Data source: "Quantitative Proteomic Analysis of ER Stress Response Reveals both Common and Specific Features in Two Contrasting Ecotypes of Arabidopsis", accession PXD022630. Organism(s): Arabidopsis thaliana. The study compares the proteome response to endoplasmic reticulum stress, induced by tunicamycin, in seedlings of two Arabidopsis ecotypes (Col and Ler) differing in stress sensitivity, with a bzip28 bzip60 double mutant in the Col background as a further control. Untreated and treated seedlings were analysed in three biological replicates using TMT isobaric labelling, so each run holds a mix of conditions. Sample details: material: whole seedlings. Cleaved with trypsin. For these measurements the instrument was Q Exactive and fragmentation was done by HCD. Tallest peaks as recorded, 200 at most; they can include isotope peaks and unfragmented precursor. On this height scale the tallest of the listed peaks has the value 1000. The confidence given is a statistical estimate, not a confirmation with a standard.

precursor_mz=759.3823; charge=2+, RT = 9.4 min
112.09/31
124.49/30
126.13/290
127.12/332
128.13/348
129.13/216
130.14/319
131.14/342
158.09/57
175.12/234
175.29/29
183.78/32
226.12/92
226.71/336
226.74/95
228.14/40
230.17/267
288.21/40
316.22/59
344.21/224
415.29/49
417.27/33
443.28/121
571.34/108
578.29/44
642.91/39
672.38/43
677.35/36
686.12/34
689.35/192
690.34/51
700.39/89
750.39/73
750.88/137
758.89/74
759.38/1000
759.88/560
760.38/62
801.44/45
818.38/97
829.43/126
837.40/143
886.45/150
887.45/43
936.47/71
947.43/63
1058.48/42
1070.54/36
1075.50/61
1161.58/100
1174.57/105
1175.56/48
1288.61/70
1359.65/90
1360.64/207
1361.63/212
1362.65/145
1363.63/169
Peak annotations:
y1	175.12
y2	288.21
y6	689.35
y7	818.38
y8	947.43
y9	1075.50
y10	1174.57
b1	344.21
b2	443.28
b3	571.34
b4	700.39
b5	829.43
b6	886.45
b8	1070.54
y1-17	158.09
a1	316.22
a2	415.29
a4	672.38
a5	801.44
precursor-18^2	750.39
precursor-17^2	750.88
precursor^2	759.38
int. VQ	228.14
immonium R-17	112.09
whole tag	230.17
tag reporter	126.13
tag reporter	127.12
tag reporter	128.13
tag reporter	129.13
tag reporter	130.14
tag reporter	131.14
y6 iso1	690.34
precursor^2 iso1	759.88
precursor^2 iso2	760.38
b6 iso1	887.45
y10 iso1	1175.56
Top candidate: [+229.1629]-NVQEEGPSC[+57.0215]LR
Posterior probability: 90%
Close rivals: nothing close
Formula: C59[13C]4H105N18[15N]O22S
Precursor mass error: -0.4 ppm
Explained intensity: 74%
Backbone bonds with an ion: 9 of 10
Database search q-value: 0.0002
Precursor neutral mass: 1516.750 Da
Residues the ladder does not order: P7-S8